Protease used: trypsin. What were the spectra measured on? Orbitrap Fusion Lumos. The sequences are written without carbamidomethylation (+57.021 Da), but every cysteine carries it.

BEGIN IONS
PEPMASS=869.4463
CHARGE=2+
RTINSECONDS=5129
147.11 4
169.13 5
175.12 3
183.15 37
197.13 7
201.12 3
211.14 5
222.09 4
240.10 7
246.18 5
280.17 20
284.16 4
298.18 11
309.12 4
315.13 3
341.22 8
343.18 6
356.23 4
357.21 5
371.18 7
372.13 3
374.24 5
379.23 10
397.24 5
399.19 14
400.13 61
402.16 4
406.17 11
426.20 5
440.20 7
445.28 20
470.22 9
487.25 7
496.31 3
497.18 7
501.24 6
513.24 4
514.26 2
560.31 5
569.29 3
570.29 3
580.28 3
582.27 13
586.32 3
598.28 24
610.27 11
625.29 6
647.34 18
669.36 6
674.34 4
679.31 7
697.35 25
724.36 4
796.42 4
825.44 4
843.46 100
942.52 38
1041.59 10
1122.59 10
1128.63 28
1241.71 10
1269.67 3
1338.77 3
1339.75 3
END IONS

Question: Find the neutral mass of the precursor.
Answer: First m/z − 1.00728, then × 2: 1736.878 Da.

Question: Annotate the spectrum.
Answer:
| m/z | ion |
|---|---|
| 147.11 | y(1) +K |
| 246.18 | y(2) +V |
| 374.24 | y(3) +Q |
| 445.28 | y(4) +A |
| 560.31 | y(5) +D |
| 647.34 | y(6) +S |
| 843.46 | y(8) +PV |
| 942.52 | y(9) +V |
| 1041.59 | y(10) +V |
| 1128.63 | y(11) +S |
| 1241.71 | y(12) +I |
| 1338.77 | y(13) +P |
| 240.10 | b(2) +[-17.0265]-QQ |
| 400.13 | b(3) +C |
| 497.18 | b(4) +P |
| 610.27 | b(5) +I |
| 356.23 | y(3)-H2O |
| 357.21 | y(3)-NH3 |
| 825.44 | y(8)-H2O |
| 222.09 | b(2)-H2O |
| 372.13 | a(3) |
| 582.27 | a(5) |
| 169.13 | internal VP-CO |
| 183.15 | internal PI-CO |
| 197.13 | internal VP |
| 201.12 | internal IS |
| 211.14 | internal PI |
| 280.17 | internal PIS-H2O |
| 284.16 | internal PVS |
| 298.18 | internal PIS |
| 315.13 | internal DAQ |
| 371.18 | internal CPI |
| 397.24 | internal PISV |
| 399.19 | internal PVSD |
| 402.16 | internal SDAQ |
| 470.22 | internal PVSDA |
| 496.31 | internal PISVV |
| 598.28 | internal PVSDAQ |

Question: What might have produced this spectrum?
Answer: [-17.0265]-QQCPISVVPVSDAQVK, probability 0.99

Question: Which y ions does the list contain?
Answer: y1, y2, y3, y4, y5, y6, y8, y9, y10, y11, y12 and y13.

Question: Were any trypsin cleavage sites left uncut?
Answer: There are none.

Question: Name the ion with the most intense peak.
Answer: m/z 843.46 = y(8); the last 8 residues (PVSDAQVK), charge 1+.

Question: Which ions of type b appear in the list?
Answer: b2, b3, b4 and b5.